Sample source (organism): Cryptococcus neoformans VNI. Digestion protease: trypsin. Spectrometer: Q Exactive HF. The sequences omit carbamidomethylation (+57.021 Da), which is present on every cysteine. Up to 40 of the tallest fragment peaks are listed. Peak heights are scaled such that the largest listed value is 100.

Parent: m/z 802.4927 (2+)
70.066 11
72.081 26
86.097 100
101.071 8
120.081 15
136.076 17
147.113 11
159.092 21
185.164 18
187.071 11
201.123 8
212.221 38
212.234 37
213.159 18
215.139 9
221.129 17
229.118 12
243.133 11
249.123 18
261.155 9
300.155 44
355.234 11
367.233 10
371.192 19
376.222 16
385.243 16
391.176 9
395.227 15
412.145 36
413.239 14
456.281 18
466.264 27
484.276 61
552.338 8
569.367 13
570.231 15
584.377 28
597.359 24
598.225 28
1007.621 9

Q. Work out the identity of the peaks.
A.
147.113	y(1)
261.155	y(2)
584.377	y(5)
1007.621	y(9)
187.071	b(2)
300.155	b(3)
413.239	b(4)
484.276	b(5)
597.359	b(6)
395.227	b(4)-H2O
466.264	b(5)-H2O
385.243	a(4)
456.281	a(5)
569.367	a(6)
185.164	int. VL-CO
213.159	int. VL
355.234	int. GLIA
70.066	imm P
72.081	imm V
86.097	imm L/I

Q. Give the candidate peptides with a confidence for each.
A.
  EGLIALPNVLPLLNK (99%)

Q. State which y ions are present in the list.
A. y1, y2, y5 and y9.

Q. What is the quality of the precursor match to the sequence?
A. Calculated m/z: 802.4927; error: 0.0 ppm.

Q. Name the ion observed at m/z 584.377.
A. The signal at m/z 584.377 is annotated y(5): the last 5 residues (PLLNK), charge 1+.